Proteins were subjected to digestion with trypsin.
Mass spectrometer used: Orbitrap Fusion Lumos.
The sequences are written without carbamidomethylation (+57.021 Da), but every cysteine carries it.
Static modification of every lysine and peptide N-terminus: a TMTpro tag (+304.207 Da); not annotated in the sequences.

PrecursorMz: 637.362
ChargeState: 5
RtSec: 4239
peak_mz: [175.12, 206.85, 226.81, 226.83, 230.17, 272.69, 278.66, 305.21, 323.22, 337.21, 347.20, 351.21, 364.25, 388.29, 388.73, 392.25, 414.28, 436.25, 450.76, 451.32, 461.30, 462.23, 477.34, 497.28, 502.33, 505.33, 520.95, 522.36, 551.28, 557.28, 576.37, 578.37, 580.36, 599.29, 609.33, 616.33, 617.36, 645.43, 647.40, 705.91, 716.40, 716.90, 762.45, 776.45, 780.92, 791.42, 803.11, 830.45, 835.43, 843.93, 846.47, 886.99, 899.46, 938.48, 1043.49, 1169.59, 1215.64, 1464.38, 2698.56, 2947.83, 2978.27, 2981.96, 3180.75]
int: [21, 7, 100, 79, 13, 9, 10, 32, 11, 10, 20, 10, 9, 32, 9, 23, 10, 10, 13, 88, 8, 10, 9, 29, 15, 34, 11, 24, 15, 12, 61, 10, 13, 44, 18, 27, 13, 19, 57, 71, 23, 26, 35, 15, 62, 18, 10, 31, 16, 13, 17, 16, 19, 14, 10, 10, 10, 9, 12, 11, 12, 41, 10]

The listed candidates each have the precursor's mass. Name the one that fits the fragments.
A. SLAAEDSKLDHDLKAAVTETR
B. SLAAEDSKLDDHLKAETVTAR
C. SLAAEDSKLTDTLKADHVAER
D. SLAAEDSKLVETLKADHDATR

Answer D: SLAAEDSKLVETLKADHDATR.

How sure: confident, 99%
Interpreted peaks: 175.12 is y1, 305.21 is cleaved tag, 347.20 is y3, 364.25 is a1, 392.25 is b1, 462.23 is y4, 477.34 is a2, 505.33 is b2, 520.95 is y11+++, 576.37 is b3, 599.29 is y5, 609.33 is y8++, 647.40 is b4, 705.91 is b8++, 716.40 is y10++, 716.90 is y10++ 13C, 762.45 is b9++, 776.45 is b5, 780.92 is y11++, 803.11 is y16+++, 830.45 is y12++, 886.99 is y13++